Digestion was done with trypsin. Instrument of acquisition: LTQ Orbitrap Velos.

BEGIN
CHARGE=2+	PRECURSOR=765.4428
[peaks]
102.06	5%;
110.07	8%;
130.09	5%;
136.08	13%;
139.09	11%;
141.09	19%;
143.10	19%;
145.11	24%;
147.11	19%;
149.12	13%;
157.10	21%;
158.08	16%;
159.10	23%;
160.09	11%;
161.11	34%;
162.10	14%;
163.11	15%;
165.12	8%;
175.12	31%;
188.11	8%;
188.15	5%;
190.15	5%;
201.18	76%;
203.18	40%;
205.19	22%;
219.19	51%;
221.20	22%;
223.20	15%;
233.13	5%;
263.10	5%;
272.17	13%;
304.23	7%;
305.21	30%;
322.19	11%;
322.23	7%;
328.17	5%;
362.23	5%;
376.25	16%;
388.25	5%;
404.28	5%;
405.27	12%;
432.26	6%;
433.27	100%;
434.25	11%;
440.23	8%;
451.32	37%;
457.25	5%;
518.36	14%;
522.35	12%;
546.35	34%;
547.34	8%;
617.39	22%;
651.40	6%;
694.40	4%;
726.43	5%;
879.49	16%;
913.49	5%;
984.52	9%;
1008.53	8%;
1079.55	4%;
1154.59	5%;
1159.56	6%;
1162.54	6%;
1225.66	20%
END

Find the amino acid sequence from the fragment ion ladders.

The neutral mass of the precursor (m/z 765.4428, 2+) is 1528.871 Da.

y series | from C-terminus | start H2O + H+ (19.018):
y1 451.32: +432.30 = K(+304.21)
y2 522.35: +71.03 = A
y3 651.40: +129.05 = E
y5 913.49: +262.09 = possibly D + F, or M + M (order not shown)
y6 984.52: +71.03 = A
Gap from the last y ion to MH+: 545.36 = possibly L/I + Q, after taking off the terminal +304.21 (order not shown)

Take a proton (1.007) as the start and read the b series from the N-terminus:
b1 433.27: +432.26 = Q with the terminal +304.21
b2 546.35: +113.08 = L/I
b3 617.39: +71.04 = A
b5 879.49: +262.10 = possibly D + F, or M + M (order not shown)
b6 1008.53: +129.04 = E
b7 1079.55: +71.02 = A
Gap between the last b ion and the whole peptide (MH+, less water): 432.32 = K(+304.21)

Putting the steps together: [iTRAQ8plex]-QLA{262.10}EAK[iTRAQ8plex]. This is not a full sequence. L is written for L/I.

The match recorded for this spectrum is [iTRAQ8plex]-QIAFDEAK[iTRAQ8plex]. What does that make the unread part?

FD accounts for the 262.10 gap (calc. 262.095).
Peptide mass: 1528.871 Da (calculated).

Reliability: firm
Fragment matches: 102.06 immonium E; 305.21 intact tag; 405.27 a1+; 433.27 b1+; 451.32 y1+; 457.25 y5++; 518.36 a2+; 522.35 y2+; 546.35 b2+; 617.39 b3+; 651.40 y3+; 879.49 b5+; 913.49 y5+; 984.52 y6+; 1008.53 b6+; 1079.55 b7+